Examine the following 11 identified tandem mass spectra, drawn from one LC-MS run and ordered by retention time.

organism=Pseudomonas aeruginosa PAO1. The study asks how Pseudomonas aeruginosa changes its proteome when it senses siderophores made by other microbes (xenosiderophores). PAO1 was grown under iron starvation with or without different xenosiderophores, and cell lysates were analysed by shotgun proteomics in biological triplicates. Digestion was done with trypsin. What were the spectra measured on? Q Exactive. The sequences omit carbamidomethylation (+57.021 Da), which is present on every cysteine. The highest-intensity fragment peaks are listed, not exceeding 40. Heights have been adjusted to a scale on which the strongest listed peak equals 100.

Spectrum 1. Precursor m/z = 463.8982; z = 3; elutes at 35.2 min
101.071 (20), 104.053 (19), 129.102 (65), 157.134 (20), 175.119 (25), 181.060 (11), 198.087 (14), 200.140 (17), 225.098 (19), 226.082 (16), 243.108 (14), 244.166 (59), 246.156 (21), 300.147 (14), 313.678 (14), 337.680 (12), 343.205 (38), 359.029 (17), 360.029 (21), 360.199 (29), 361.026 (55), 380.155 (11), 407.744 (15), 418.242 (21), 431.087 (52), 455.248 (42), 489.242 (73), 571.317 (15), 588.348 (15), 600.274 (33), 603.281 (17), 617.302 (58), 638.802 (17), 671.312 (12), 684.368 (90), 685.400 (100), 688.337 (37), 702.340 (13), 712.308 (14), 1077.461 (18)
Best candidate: IAKEEMAQENAR
How sure: near certain
Precursor mass error: +0.7 ppm
Share of listed intensity explained: 35%
Backbone bonds with an ion: 9 of 11
Peak identities:
* 101.071 = imm(Q)
* 104.053 = imm(M)
* 157.134 = a2
* 175.119 = y1
* 246.156 = y2
* 300.147 = y5-H2O^2
* 360.199 = y3
* 489.242 = y4
* 600.274 = y5-NH3
* 603.281 = y10^2
* 617.302 = y5
* 638.802 = y11^2
* 671.312 = y6-NH3
* 688.337 = y6
* 1077.461 = y9

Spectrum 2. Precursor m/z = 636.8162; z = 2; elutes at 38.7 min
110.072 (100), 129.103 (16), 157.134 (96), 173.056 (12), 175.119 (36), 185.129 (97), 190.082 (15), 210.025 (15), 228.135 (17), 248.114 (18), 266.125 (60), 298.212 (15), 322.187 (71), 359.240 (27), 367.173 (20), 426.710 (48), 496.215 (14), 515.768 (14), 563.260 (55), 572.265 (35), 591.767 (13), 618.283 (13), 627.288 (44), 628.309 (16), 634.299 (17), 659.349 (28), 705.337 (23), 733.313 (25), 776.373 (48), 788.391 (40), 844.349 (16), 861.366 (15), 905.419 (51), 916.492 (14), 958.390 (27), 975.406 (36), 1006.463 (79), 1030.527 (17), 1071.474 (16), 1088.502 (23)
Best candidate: ALLNQDKENGNG
How sure: very likely
Precursor mass error: +5.7 ppm
Share of listed intensity explained: 32%
Backbone bonds with an ion: 6 of 11
Peak identities:
* 157.134 = a2
* 173.056 = y2-NH3
* 185.129 = b2
* 190.082 = y2
* 298.212 = b3
* 618.283 = y6
* 628.309 = p-NH3^2
* 733.313 = y7
* 844.349 = y8-NH3
* 861.366 = y8
* 958.390 = y9-NH3
* 975.406 = y9
* 1071.474 = y10-NH3
* 1088.502 = y10
Probably mixed in: AGHTEAACDLAR [z=2] - y1 175.119, b3 266.125, y3 359.240, b4 367.173, b5 496.215, y5 634.299, y6 705.337, y7 776.373, y8 905.419, y9 1006.463

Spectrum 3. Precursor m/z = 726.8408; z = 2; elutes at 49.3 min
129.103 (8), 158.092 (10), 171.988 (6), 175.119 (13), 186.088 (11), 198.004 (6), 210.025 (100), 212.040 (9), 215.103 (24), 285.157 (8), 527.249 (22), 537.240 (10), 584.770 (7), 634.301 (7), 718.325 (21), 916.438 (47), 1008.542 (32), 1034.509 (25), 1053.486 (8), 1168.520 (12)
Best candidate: NAVDHGIESPEER
How sure: very likely
Precursor mass error: +2.0 ppm
Share of listed intensity explained: 52%
Backbone bonds with an ion: 5 of 12
Peak identities:
* 158.092 = a2
* 175.119 = y1
* 186.088 = b2
* 215.103 = int. VD
* 285.157 = b3
* 527.249 = y9^2
* 537.240 = b5
* 584.770 = y10^2
* 634.301 = y11^2
* 718.325 = p-NH3^2
* 916.438 = y8
* 1053.486 = y9
* 1168.520 = y10

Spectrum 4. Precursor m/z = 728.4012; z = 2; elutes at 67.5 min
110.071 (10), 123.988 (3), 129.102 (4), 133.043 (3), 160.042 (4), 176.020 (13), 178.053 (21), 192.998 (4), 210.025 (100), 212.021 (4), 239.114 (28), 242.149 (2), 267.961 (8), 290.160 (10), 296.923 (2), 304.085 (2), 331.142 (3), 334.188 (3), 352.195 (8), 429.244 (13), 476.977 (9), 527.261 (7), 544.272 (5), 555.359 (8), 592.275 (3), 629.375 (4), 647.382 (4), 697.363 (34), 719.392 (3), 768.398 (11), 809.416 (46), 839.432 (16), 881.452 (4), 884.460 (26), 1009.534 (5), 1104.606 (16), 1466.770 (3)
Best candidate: HTLPVVPPAPNDAK
How sure: very likely
Precursor mass error: -0.2 ppm
Share of listed intensity explained: 30%
Backbone bonds with an ion: 4 of 13
Peak identities:
* 110.071 = imm(H)
* 129.102 = y1-H2O
* 239.114 = b2
* 334.188 = b3-H2O
* 352.195 = b3
* 544.272 = y5
* 592.275 = int. PPAPND
* 629.375 = b6-H2O
* 647.382 = b6
* 719.392 = p-H2O^2
* 809.416 = y8
* 1104.606 = y11
Probably mixed in: GDLCGIAAPGNPQGK [z=2] - y4 429.244, y7 697.363, y8 768.398, y9 839.432

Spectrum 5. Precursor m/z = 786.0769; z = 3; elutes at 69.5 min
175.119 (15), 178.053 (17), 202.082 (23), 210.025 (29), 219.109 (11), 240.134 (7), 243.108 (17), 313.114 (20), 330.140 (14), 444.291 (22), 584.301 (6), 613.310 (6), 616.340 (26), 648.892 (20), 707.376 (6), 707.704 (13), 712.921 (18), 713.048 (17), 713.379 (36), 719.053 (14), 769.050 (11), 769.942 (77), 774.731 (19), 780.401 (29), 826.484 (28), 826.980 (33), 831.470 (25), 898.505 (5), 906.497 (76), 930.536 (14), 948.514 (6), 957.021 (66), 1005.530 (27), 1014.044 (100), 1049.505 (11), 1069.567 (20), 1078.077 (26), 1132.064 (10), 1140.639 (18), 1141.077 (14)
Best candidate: SNQNTCINQRPLVSKGDVVAR
How sure: near certain
Precursor mass error: +0.5 ppm
Share of listed intensity explained: 75%
Backbone bonds with an ion: 13 of 20
Peak identities:
* 175.119 = y1
* 202.082 = b2
* 243.108 = int. NQ
* 313.114 = b3-NH3
* 330.140 = b3
* 444.291 = y4
* 616.340 = y6
* 648.892 = y12^2
* 712.921 = y13^2
* 719.053 = y19^3
* 769.942 = y14^2
* 780.401 = p-NH3^3
* 826.484 = y15^2
* 826.980 = y15^2 M+1
* 831.470 = y8
* 906.497 = y16^2
* 930.536 = y9
* 948.514 = y17-NH3^2
* 957.021 = y17^2
* 1005.530 = y18-NH3^2
* 1014.044 = y18^2
* 1069.567 = y19-NH3^2
* 1078.077 = y19^2

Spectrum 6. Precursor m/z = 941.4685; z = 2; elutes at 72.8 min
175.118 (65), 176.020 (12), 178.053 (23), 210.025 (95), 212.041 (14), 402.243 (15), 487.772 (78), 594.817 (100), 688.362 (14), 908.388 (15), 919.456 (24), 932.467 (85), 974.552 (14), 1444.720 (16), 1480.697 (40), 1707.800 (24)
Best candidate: IGSYGTDVDRSTVEINR
How sure: very likely
Precursor mass error: -0.2 ppm
Share of listed intensity explained: 71%
Backbone bonds with an ion: 4 of 16
Peak identities:
* 175.118 = y1
* 402.243 = y3
* 487.772 = y8^2
* 594.817 = y10^2
* 908.388 = b9
* 932.467 = p-H2O^2
* 974.552 = y8
* 1444.720 = y13-NH3
* 1480.697 = b14
* 1707.800 = b16

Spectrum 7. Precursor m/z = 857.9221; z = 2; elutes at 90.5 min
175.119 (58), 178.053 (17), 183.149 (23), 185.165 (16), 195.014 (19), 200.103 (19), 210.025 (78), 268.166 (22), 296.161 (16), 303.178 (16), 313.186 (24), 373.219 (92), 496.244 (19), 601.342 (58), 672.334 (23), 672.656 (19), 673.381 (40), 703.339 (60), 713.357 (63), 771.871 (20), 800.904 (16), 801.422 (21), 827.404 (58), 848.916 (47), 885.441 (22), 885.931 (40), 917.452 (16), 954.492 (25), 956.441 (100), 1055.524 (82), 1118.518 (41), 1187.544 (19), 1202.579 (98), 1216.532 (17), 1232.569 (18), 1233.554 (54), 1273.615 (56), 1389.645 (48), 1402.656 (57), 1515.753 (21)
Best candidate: QALEAFVENPQDPTR
How sure: near certain
Precursor mass error: -1.5 ppm
Share of listed intensity explained: 47%
Backbone bonds with an ion: 9 of 14
Peak identities:
* 175.119 = y1
* 200.103 = b2
* 296.161 = b3-NH3
* 313.186 = b3
* 373.219 = y3
* 496.244 = b5-NH3
* 713.357 = y6
* 827.404 = y7
* 848.916 = p-H2O^2
* 956.441 = y8
* 1202.579 = y10
* 1273.615 = y11
* 1402.656 = y12
* 1515.753 = y13

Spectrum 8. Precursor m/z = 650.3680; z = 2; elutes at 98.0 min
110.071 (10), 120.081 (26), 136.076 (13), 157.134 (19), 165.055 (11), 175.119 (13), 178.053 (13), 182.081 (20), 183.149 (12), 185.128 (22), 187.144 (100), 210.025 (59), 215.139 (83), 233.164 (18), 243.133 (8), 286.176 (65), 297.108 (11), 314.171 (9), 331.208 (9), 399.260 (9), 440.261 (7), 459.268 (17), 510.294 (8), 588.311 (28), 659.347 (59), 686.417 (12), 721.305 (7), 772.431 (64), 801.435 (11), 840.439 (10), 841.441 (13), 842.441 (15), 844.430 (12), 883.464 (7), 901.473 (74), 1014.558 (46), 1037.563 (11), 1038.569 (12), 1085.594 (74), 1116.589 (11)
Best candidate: TLALELAEQGVR
How sure: near certain
Precursor mass error: +1.6 ppm
Share of listed intensity explained: 70%
Backbone bonds with an ion: 9 of 11
Peak identities:
* 157.134 = int. LA-CO
* 175.119 = y1
* 185.128 = int. LA
* 187.144 = a2
* 215.139 = b2
* 243.133 = int. LE
* 286.176 = b3
* 314.171 = int. ALE
* 331.208 = y3
* 399.260 = b4
* 459.268 = y4
* 510.294 = b5-H2O
* 588.311 = y5
* 659.347 = y6
* 772.431 = y7
* 883.464 = y8-H2O
* 901.473 = y8
* 1014.558 = y9
* 1085.594 = y10

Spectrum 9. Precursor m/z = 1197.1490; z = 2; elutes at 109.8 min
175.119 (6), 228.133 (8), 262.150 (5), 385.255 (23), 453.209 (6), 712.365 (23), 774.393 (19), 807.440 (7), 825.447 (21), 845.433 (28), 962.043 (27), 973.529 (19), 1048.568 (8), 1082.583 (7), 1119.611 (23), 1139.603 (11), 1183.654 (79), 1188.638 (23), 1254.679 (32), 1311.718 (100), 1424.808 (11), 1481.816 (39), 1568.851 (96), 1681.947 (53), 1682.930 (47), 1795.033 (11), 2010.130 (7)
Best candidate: GVAAGDQLISGIGAPIKAGNSMPLR
How sure: near certain
Precursor mass error: -2.6 ppm
Share of listed intensity explained: 88%
Backbone bonds with an ion: 15 of 24
Peak identities:
* 175.119 = y1
* 228.133 = b3
* 385.255 = y3
* 453.209 = b6-H2O
* 712.365 = b8
* 774.393 = y7
* 807.440 = b9-H2O
* 825.447 = b9
* 845.433 = y8
* 962.043 = y19^2
* 973.529 = y9
* 1082.583 = b12
* 1139.603 = b13
* 1183.654 = y11
* 1188.638 = p-NH3^2
* 1254.679 = y12
* 1311.718 = y13
* 1424.808 = y14
* 1481.816 = y15
* 1568.851 = y16
* 1681.947 = y17
* 1795.033 = y18

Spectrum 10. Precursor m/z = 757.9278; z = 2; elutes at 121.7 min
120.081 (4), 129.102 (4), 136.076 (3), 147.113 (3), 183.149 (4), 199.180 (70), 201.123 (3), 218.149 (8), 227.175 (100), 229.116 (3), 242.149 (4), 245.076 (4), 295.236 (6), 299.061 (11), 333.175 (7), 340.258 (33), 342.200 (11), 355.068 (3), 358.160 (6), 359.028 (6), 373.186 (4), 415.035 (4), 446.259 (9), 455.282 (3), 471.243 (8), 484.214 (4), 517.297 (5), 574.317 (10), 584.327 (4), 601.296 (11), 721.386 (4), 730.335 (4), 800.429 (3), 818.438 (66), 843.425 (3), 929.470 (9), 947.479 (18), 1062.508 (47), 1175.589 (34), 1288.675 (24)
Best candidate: ILLLDEPFGALDAK
How sure: near certain
Precursor mass error: +1.2 ppm
Share of listed intensity explained: 91%
Backbone bonds with an ion: 12 of 13
Peak identities:
* 120.081 = imm(F)
* 129.102 = y1-H2O
* 147.113 = y1
* 199.180 = a2
* 201.123 = y2-NH3
* 218.149 = y2
* 227.175 = b2
* 229.116 = int. LD
* 242.149 = int. GAL
* 245.076 = int. DE
* 333.175 = y3
* 340.258 = b3
* 342.200 = int. LLD
* 358.160 = int. LDE
* 373.186 = int. PFGA
* 446.259 = y4
* 455.282 = int. LLLD
* 471.243 = int. LLDE
* 517.297 = y5
* 574.317 = y6
* 601.296 = int. PFGALD
* 721.386 = y7
* 800.429 = y8-H2O
* 818.438 = y8
* 929.470 = y9-H2O
* 947.479 = y9
* 1062.508 = y10
* 1175.589 = y11
* 1288.675 = y12

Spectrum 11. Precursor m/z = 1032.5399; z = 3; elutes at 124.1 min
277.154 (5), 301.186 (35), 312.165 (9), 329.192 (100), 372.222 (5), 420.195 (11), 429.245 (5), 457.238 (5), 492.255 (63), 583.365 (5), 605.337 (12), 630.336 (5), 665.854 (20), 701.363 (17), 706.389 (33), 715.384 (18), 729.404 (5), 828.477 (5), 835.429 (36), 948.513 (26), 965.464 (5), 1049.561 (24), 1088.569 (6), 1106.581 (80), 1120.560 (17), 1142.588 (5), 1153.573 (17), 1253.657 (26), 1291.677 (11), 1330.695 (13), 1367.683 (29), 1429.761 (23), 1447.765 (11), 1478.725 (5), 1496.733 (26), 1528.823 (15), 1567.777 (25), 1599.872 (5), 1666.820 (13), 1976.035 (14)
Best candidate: VGSGGVMLPNHAPLVVAENFGTLETLYPGR
How sure: near certain
Precursor mass error: +2.2 ppm
Share of listed intensity explained: 87%
Backbone bonds with an ion: 17 of 29
Peak identities:
* 277.154 = int. LY
* 312.165 = y3-NH3
* 329.192 = y3
* 420.195 = int. PNHA
* 429.245 = a6
* 457.238 = b6
* 492.255 = y4
* 605.337 = y5
* 630.336 = int. PNHAPL
* 665.854 = b14^2
* 701.363 = b8
* 706.389 = y6
* 715.384 = b15^2
* 835.429 = y7
* 948.513 = y8
* 1049.561 = y9
* 1088.569 = y10-H2O
* 1106.581 = y10
* 1120.560 = b12
* 1253.657 = y11
* 1330.695 = b14
* 1367.683 = y12
* 1429.761 = b15
* 1478.725 = y13-H2O
* 1496.733 = y13
* 1528.823 = b16
* 1567.777 = y14
* 1599.872 = b17
* 1666.820 = y15
* 1976.035 = y18